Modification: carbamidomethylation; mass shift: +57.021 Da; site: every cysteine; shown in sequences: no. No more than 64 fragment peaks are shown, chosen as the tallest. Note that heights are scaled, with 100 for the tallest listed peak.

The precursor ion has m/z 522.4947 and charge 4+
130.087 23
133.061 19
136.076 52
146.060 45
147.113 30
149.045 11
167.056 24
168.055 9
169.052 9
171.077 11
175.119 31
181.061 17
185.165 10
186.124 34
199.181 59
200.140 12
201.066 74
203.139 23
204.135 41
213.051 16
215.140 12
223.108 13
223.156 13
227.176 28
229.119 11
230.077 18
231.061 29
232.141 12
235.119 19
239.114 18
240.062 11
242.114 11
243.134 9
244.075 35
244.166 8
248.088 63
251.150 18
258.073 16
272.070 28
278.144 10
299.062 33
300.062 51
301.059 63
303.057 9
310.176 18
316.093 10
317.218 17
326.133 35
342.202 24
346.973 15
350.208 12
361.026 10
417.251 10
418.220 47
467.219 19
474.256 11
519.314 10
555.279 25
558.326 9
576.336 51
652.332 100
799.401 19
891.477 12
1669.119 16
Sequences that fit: {"[-17.0265]-QCTSTHLEYGKFPHWGR": "fairly confident, 90%"}
Modified residues: cyclisation to pyroglutamate on the N-terminus | Monoisotopic mass: 2085.9479 Da | Mass error: +0.8 ppm | Matched intensity: 23% | Source protein: Complement factor H (CFH, F7E3H8) | Location: 396-412 | Precursor neutral mass: 2085.950 Da
Annotated peaks:
136.076 → imm. Y
175.119 → y1
232.141 → y2
244.075 → a2
272.070 → b2
278.144 → y4 2+
418.220 → y3
555.279 → y4
652.332 → y5
799.401 → y6

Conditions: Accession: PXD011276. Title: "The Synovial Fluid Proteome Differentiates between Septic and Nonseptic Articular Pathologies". Source organism: Equus caballus. Sample conditions: material: synovial fluid; health: healthy; collection: post mortem, abattoir; extract: ProteoMiner low-abundance protein enrichment, on-bead tryptic digest. The enzyme used for digestion was trypsin. Source instrument: Q Exactive.